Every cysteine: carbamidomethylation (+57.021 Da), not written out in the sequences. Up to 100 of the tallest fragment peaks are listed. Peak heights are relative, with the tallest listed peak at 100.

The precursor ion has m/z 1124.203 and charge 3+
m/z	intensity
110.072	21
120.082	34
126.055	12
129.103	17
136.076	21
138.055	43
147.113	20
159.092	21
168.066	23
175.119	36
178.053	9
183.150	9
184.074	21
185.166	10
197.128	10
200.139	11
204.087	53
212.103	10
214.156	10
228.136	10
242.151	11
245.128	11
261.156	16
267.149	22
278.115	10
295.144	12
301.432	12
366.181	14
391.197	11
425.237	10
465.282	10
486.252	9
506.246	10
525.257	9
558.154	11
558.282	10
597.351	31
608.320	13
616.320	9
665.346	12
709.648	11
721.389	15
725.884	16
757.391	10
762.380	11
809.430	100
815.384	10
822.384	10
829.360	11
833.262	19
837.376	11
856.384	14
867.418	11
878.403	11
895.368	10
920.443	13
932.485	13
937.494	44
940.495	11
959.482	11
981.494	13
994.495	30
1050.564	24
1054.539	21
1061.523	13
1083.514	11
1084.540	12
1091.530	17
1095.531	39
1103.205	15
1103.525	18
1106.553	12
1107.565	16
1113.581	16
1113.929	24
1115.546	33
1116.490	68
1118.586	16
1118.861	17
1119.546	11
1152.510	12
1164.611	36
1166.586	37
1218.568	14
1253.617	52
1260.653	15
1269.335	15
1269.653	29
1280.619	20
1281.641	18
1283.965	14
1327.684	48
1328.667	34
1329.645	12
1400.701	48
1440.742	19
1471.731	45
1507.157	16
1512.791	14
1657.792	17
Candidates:
#1 FFAGTMSM[Oxidation]DMKPDVVDAALYNLQPDHSVVR, probability 40%
#2 FFAGTM[Oxidation]SMDMKPDVVDAALYNLQPDHSVVR, probability 35%
#3 FFAGTMSMDM[Oxidation]KPDVVDAALYNLQPDHSVVR, probability 15%
Same sequence; the site is what is uncertain.
From protein: Regucalcin (rgn, Q6TLF6)
Fragment ions for the leading candidate:
110.072  imm H
120.082  imm F
136.076  imm Y
175.119  y1+
267.149  a2+
295.144  b2+
366.181  b3+
391.197  int LYN
506.246  b5-H2O+
597.351  y5+
809.430  y7+
837.376  b15++
920.443  y8-NH3+
937.494  y8+
1050.564  y9+
1054.539  y19++
1118.586  y20++
1152.510  b21-NH3++
1164.611  y10+
1327.684  y11+
1440.742  y12+

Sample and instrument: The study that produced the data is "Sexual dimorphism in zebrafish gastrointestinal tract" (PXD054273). The sample was obtained from Danio rerio. GI tract homogenized in 1% SDS with sonication; proteins run ~2 cm into 12% SDS-PAGE, in-gel reduction, alkylation and trypsin digestion; peptides extracted with formic acid/acetonitrile; label-free LC-MS/MS on Q Exactive HF. Recorded for this sample: material: gastrointestinal tract. Protease: trypsin. Instrument and fragmentation method: Q Exactive HF, HCD.